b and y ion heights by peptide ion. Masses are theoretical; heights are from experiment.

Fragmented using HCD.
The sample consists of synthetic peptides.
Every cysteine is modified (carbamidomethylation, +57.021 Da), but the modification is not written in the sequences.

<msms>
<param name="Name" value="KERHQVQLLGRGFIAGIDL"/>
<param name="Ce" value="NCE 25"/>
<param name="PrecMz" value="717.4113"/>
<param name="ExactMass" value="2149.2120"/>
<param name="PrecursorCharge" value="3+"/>
<mz>896.010 952.552 247.129 1010.066 867.500 831.981 132.102 510.291 453.749 566.833 389.720 488.271 775.439 1018.568 360.213 417.234 673.394 947.044 1019.574 1131.652 340.185 1011.566 1244.736</mz>
<abundance>100.0 87.8 77.6 51.0 30.6 28.6 16.3 14.3 12.2 12.2 8.2 8.2 8.2 6.1 4.1 4.1 4.1 4.1 4.1 4.1 2.0 2.0 2.0</abundance>
<ann>"b16^2+" "b17^2+" "y2" "b18^2+" "b15^2+" "b14^2+" "y1" "b8^2+" "b7^2+" "b9^2+" "b6^2+" "y5" "b13^2+" "y10" "y3" "y4" "b11^2+" "y17^2+" "b8" "y11" "b5^2+" "y18^2+" "y12"</ann>
</msms>

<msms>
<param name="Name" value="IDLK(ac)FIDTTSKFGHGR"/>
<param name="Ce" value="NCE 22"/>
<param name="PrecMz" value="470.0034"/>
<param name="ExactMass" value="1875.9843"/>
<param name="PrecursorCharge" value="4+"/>
<mz>553.273 495.759 659.376 550.298 683.349 445.236 512.308 588.641 609.815 229.118 512.604 369.184 768.402 330.842 394.712 455.902 406.879 573.289 426.221 887.487 297.159 342.202 351.196 386.734 494.771 772.460</mz>
<abundance>100.0 36.0 33.0 32.0 22.0 21.0 18.0 17.0 17.0 16.0 16.0 11.0 9.0 8.0 8.0 8.0 6.0 6.0 3.0 3.0 2.0 2.0 2.0 2.0 2.0 2.0</abundance>
<ann>"y10^2+" "y9^2+" "b5" "y14^3+" "y12^2+" "y8^2+" "b4" "y15^3+" "y11^2+" "b2" "y13^3+" "y10^3+" "y13^2+" "y9^3+" "y7^2+" "y12^3+" "y11^3+" "y5" "y4" "b7" "y8^3+" "b3" "y6^2+" "b6^2+" "b8^2+" "b6"</ann>
</msms>

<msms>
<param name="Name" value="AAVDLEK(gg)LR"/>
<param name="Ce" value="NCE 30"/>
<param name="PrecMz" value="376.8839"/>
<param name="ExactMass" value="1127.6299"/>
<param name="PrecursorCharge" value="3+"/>
<mz>659.383 887.495 530.341 772.468 143.081 288.203 175.119 386.737 357.177 242.150 444.251 493.785 265.674 470.261</mz>
<abundance>100.0 89.0 73.0 54.0 49.0 44.0 31.0 15.0 9.0 5.0 5.0 3.0 2.0 2.0</abundance>
<ann>"y4" "y6" "y3" "y5" "b2" "y2" "y1" "y5^2+" "b4" "b3" "y6^2+" "y7^2+" "y3^2+" "b5"</ann>
</msms>

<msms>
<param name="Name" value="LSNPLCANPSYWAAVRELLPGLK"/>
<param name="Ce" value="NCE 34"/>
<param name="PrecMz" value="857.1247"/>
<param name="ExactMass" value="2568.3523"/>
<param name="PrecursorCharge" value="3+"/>
<mz>414.271 850.480 1023.035 943.020 907.502 147.113 1166.726 1352.805 1699.953 527.355 1095.688 1128.104 201.123 260.197 315.166 801.954 317.218 412.219 676.906 1079.578 1515.868 1602.900 525.303 758.438 1813.996 583.866 640.439</mz>
<abundance>100.0 44.0 29.0 19.0 17.0 15.0 12.0 12.0 12.0 11.0 10.0 10.0 9.0 9.0 7.0 7.0 6.0 6.0 6.0 6.0 5.0 4.0 3.0 3.0 3.0 2.0 2.0</abundance>
<ann>"y4" "y15^2+" "y18^2+" "y17^2+" "y16^2+" "y1" "y11" "y12" "y15" "y5" "y10" "y20^2+" "b2" "y2" "b3" "y14^2+" "y3" "b4" "y12^2+" "y19^2+" "y13" "y14" "b5" "y13^2+" "y16" "y11^2+" "y6"</ann>
</msms>

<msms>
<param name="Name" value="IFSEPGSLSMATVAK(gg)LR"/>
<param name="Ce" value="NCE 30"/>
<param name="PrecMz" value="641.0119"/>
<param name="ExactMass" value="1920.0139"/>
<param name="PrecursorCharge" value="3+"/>
<mz>722.901 601.378 801.494 261.160 872.531 700.446 1090.604 1003.572 530.341 288.203 175.119 348.192 918.457 718.341 831.425 1203.688 477.234 904.472 301.193 350.727 787.422 830.938 1444.794 401.251 1290.720 1347.741</mz>
<abundance>100.0 71.0 54.0 40.0 40.0 31.0 28.0 22.0 21.0 11.0 10.0 10.0 7.0 6.0 6.0 6.0 5.0 4.0 3.0 3.0 3.0 3.0 3.0 2.0 2.0 2.0</abundance>
<ann>"y13^2+" "y4" "y6" "b2" "y7" "y5" "y9" "y8" "y3" "y2" "y1" "b3" "b9" "b7" "b8" "y10" "b4" "y16^2+" "y4^2+" "y5^2+" "y14^2+" "y15^2+" "y13" "y6^2+" "y11" "y12"</ann>
</msms>

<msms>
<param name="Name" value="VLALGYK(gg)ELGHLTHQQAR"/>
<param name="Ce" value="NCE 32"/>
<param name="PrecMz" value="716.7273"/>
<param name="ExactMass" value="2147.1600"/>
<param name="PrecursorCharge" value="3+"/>
<mz>876.450 968.511 213.160 932.992 284.197 740.380 1047.544 766.408 847.940 639.332 853.464 1160.628 990.523 1289.671 502.273 175.119 645.339 524.276 1025.053 580.818 374.215 246.156 495.765 397.281</mz>
<abundance>100.0 73.0 55.0 39.0 36.0 30.0 28.0 26.0 22.0 21.0 19.0 16.0 15.0 13.0 12.0 10.0 10.0 8.0 8.0 6.0 5.0 3.0 3.0 2.0</abundance>
<ann>"y14^2+" "y16^2+" "b2" "y15^2+" "b3" "y6" "y9" "y12^2+" "y13^2+" "y5" "y7" "y10" "y8" "y11" "y4" "y1" "y11^2+" "y9^2+" "y17^2+" "y10^2+" "y3" "y2" "y8^2+" "b4"</ann>
</msms>

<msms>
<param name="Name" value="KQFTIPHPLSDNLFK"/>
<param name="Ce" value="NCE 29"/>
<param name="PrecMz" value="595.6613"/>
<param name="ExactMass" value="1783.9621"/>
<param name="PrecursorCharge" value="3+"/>
<mz>933.504 467.256 584.311 294.181 764.912 723.367 1167.616 618.361 147.113 852.473 426.740 689.859 836.451 715.414 828.941 819.936 521.308 746.401 632.838 691.377 257.161 505.277 535.785 636.335 640.854 1070.563 261.158</mz>
<abundance>100.0 63.0 38.0 37.0 34.0 32.0 32.0 30.0 29.0 28.0 25.0 18.0 18.0 17.0 17.0 16.0 11.0 11.0 10.0 8.0 5.0 3.0 3.0 3.0 3.0 3.0 2.0</abundance>
<ann>"y8" "y8^2+" "y10^2+" "y2" "y13^2+" "y6" "y10" "b5" "y1" "b7" "b7^2+" "b12^2+" "y7" "b6" "y14^2+" "b14^2+" "y4" "b13^2+" "b11^2+" "y12^2+" "b2" "b4" "y9^2+" "y5" "y11^2+" "y9" "y4^2+"</ann>
</msms>